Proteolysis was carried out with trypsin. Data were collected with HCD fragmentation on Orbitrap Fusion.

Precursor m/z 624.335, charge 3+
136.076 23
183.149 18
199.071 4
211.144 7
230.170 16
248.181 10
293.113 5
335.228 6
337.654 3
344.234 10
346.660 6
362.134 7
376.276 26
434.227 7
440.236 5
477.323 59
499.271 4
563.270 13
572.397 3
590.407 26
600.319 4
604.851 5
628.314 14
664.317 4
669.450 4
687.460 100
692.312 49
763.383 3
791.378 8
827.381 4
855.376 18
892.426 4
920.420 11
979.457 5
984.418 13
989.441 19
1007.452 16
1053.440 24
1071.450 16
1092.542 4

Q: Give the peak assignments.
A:
376.28 → y1+ +K(+229.16)
477.32 → y2+ +T
590.41 → y3+ +L
687.46 → y4+ +P
344.23 → y4++
434.23 → b2+ +(+229.16)-GM(+15.99)
563.27 → b3+ +E
692.31 → b4+ +E
855.38 → b5+ +Y
984.42 → b6+ +E
1071.45 → b7+ +S
572.40 → y3-H2O+
669.45 → y4-H2O+
335.23 → y4-H2O++
499.27 → b3-CH4SO+
628.31 → b4-CH4SO+
791.38 → b5-CH4SO+
920.42 → b6-CH4SO+
1007.45 → b7-CH4SO+
1053.44 → b7-H2O+
664.32 → a4+
827.38 → a5+
183.15 → internal LP-CO
211.14 → internal LP
293.11 → internal EY
136.08 → immonium Y
230.17 → whole tag

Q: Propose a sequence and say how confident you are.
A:
1. (+229.16)-GM(+15.99)EEYESLPLTK(+229.16), very strong

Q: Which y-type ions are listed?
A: y1, y2, y3 and y4.

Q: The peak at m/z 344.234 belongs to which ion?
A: m/z 344.234 is due to y4++, that is, the last 4 residues (PLTK), charge 2+.